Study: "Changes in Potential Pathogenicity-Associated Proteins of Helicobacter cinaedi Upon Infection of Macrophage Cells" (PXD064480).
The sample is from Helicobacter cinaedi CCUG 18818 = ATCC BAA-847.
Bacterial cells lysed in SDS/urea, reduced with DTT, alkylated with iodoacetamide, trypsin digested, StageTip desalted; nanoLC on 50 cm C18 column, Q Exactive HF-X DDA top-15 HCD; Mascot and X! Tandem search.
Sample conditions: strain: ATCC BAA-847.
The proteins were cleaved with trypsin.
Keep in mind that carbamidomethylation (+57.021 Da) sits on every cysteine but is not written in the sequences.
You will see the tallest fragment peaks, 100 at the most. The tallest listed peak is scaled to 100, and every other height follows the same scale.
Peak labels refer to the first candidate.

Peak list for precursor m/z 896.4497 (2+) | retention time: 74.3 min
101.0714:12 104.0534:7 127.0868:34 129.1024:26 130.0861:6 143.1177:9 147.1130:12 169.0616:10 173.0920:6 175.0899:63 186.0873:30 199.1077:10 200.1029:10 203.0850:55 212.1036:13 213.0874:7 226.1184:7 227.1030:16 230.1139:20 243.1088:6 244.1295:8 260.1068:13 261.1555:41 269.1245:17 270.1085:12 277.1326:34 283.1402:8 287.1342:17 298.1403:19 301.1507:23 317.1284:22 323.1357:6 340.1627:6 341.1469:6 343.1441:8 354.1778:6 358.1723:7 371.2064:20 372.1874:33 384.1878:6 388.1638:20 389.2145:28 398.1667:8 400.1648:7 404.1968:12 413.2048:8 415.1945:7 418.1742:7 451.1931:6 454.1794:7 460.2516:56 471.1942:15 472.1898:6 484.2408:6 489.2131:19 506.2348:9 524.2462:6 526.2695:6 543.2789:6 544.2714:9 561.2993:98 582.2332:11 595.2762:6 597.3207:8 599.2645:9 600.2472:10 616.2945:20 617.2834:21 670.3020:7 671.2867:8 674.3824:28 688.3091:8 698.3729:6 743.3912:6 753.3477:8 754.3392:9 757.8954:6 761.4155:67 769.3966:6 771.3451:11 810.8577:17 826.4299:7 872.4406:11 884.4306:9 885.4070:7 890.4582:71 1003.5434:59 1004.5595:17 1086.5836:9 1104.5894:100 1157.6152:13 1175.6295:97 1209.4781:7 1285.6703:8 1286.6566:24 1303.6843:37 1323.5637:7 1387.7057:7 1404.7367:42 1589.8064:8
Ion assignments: 147.11 = y1; 261.16 = y2; 389.21 = y3; 460.25 = y4; 561.30 = y5; 674.38 = y6; 761.42 = y7; 890.46 = y8; 1003.54 = y9; 1104.59 = y10; 1175.63 = y11; 1303.68 = y12; 1404.74 = y13; 1589.81 = y15; 203.09 = b2; 260.11 = b3; 388.16 = b4; 489.21 = b5; 688.31 = b7; 129.10 = y1-H2O; 130.09 = y1-NH3; 244.13 = y2-NH3; 371.21 = y3-H2O; 372.19 = y3-NH3; 544.27 = y5-NH3; 872.44 = y8-H2O; 1086.58 = y10-H2O; 1157.62 = y11-H2O; 1285.67 = y12-H2O; 1286.66 = y12-NH3; 1387.71 = y13-NH3; 757.90 = y14-H2O++; 472.19 = b5-NH3; 599.26 = b6-H2O; 600.25 = b6-NH3; 670.30 = b7-H2O; 671.29 = b7-NH3; 771.35 = b8-H2O; 884.43 = b9-H2O; 885.41 = b9-NH3; 175.09 = a2; 173.09 = int AT; 186.09 = int GQ; 200.10 = int QA; 212.10 = int QT-H2O; 230.11 = int QT; 243.11 = int QN; 269.12 = int GQT-H2O; 283.14 = int TQA-H2O; 287.13 = int GQT; 301.15 = int TQA; 317.13 = int MGQ; 340.16 = int QTQ-H2O; 358.17 = int QTQ; 415.19 = int GQTQ; 418.17 = int MGQT; 101.07 = Q immonium; 104.05 = M immonium
Candidate peptides:
1) AMGQTQATLESITAQNK - 99%
Mods: none
Theoretical neutral mass: 1790.8833 Da
Share of listed intensity explained: 76%
Cleavages seen: 15 of 16
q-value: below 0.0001
Protein: MotA/TolQ/ExbB proton channel domain-containing protein (HCBAA847_1200, A0AAI8MNA7)
Protein positions: 245-261